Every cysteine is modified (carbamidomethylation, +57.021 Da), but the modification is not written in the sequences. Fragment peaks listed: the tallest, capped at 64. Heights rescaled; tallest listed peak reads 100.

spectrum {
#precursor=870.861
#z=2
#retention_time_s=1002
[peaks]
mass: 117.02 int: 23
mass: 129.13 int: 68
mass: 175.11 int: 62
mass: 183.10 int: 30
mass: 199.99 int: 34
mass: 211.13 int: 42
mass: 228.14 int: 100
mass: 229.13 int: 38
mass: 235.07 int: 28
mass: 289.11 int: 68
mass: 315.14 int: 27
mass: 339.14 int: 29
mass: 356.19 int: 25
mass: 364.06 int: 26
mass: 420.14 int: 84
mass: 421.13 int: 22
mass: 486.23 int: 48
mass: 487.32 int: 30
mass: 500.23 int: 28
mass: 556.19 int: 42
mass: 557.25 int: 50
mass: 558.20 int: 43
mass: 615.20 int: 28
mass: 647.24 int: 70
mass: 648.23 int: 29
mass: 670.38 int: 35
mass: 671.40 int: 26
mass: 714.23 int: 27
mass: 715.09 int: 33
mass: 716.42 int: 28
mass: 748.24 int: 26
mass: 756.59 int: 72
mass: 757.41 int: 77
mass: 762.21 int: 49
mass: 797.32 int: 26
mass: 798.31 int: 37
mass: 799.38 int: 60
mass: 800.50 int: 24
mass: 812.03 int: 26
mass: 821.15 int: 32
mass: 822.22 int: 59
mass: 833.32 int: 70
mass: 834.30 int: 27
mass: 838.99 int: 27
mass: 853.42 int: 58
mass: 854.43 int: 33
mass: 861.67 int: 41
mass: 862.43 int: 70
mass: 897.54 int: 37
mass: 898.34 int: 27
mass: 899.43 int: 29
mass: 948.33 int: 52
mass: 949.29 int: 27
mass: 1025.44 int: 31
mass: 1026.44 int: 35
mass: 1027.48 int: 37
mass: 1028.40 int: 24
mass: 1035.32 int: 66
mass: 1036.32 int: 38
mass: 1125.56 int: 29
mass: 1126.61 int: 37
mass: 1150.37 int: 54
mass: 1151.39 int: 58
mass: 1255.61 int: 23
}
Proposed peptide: LNSM[Oxidation]EDSDADNLMNR
Estimated probability: 99%
Alternative assignments: none
Mods: oxidation on M4
Share of listed intensity explained: 40%
Cleavages seen: 11 of 14
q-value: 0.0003
From protein: Mesoderm-expressed 2, isoform B (Mes2, Q9VNP3)
Residues: 407-421
Observed mass: 1739.707 Da
Residues whose order the peaks leave open: L1-N2, M4-E5, N11-L12
Matched peaks:
175.11 y1
199.99 a2
228.14 b2
289.11 y2
315.14 b3
420.14 y3
421.13 y3 13C
647.24 y5
648.23 y5 13C
714.23 y12++
748.24 y13-H2O++
757.41 y13++
762.21 y6
833.32 y7
834.30 y7 13C
861.67 precursor-H2O++
948.33 y8
949.29 y8 13C
1035.32 y9
1036.32 y9 13C
1150.37 y10

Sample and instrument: The study's record names Drosophila melanogaster and Homo sapiens. Proteolysis was carried out with trypsin. The mass spectrometer used for acquisition was Orbitrap Fusion. The fragment scans are low resolution (about ±0.5 m/z).